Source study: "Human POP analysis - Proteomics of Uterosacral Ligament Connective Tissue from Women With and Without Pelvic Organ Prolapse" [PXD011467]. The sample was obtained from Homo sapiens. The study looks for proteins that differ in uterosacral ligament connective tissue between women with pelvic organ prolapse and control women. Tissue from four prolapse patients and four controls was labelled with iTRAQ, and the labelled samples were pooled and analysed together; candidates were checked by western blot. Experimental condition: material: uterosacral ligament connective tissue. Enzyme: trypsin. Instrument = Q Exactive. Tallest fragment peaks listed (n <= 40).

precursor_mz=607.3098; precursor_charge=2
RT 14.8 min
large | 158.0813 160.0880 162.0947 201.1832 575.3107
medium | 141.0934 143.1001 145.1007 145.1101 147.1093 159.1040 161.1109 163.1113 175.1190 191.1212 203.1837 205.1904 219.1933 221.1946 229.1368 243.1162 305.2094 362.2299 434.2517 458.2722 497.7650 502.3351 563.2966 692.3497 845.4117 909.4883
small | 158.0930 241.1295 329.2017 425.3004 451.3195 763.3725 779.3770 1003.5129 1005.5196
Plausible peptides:
* [iTRAQ8plex]-GTNDSLM[Oxidation]R	strong, 90%
Modifications: an iTRAQ 8-plex tag on the N-terminus and oxidation on M7
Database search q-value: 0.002
Peak labels: 575.3107 [parent-CH4SO++] | 458.2722 [y4-CH4SO] | 175.1190 [y1] | 692.3497 [b4] | 362.2299 [b1] | 158.0930 [y1-NH3] | 779.3770 [b5]